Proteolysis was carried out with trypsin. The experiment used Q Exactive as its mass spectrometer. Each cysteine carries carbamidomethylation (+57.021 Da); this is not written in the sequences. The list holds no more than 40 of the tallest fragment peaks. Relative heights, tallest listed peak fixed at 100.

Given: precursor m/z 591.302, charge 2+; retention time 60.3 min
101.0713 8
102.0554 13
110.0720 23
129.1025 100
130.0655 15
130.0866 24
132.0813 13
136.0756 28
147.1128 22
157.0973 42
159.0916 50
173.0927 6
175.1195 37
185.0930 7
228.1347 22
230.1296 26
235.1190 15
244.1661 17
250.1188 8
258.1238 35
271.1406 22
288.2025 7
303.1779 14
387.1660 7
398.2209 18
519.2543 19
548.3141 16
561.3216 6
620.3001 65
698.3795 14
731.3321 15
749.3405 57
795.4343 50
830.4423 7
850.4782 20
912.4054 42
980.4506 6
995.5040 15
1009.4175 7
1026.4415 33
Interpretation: WAEPHIETAK
Reliability: firm, 99%
Matched intensity: 42%
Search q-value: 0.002
Source protein: Uncharacterized protein (SHCRBa_184_K13_R_80, A0A059Q280)
Order not shown by the fragments: I6-A9
Fragment assignments: 102.0554 imm(E), 110.0720 imm(H), 129.1025 y1-H2O, 130.0866 y1-NH3, 147.1128 y1, 159.0916 imm(W), 230.1296 a2, 258.1238 b2, 387.1660 b3, 398.2209 y7++, 561.3216 y5, 698.3795 y6, 795.4343 y7, 995.5040 y9